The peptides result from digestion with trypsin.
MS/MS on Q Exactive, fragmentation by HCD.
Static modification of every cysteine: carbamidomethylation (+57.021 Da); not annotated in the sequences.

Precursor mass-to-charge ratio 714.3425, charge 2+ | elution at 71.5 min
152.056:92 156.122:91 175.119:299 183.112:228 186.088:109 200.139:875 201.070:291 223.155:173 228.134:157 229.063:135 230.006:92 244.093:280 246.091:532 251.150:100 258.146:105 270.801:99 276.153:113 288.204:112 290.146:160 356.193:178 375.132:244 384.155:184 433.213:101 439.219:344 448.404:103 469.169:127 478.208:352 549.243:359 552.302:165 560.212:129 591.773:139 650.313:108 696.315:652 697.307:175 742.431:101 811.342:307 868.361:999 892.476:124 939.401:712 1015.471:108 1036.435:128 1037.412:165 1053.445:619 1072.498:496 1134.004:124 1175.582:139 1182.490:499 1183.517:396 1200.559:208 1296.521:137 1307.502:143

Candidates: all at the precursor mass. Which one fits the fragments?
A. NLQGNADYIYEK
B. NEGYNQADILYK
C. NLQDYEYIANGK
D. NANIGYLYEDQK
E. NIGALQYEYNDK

Select A (NLQGNADYIYEK). How many b and y ions match? 8 for A, 1 for B, 4 for C, 2 for D and 4 for E.

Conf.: confident
Marked peaks: 200.139 -> a(2), 228.134 -> b(2), 258.146 -> y(2)-H2O, 276.153 -> y(2), 356.193 -> b(3), 439.219 -> y(3), 552.302 -> y(4), 591.773 -> y(10)-H2O++, 1015.471 -> y(8), 1072.498 -> y(9), 1183.517 -> y(10)-NH3, 1200.559 -> y(10)
Likely interfering peptide: MNENAGDFAGMDR/2 at m/z 714.29, with 175.119 -> y(1), 246.091 -> b(2), 290.146 -> y(2), 375.132 -> b(3), 478.208 -> y(4), 549.243 -> y(5), 560.212 -> b(5), 696.315 -> y(6), 811.342 -> y(7), 868.361 -> y(8), 939.401 -> y(9), 1053.445 -> y(10), 1182.490 -> y(11), 1296.521 -> y(12)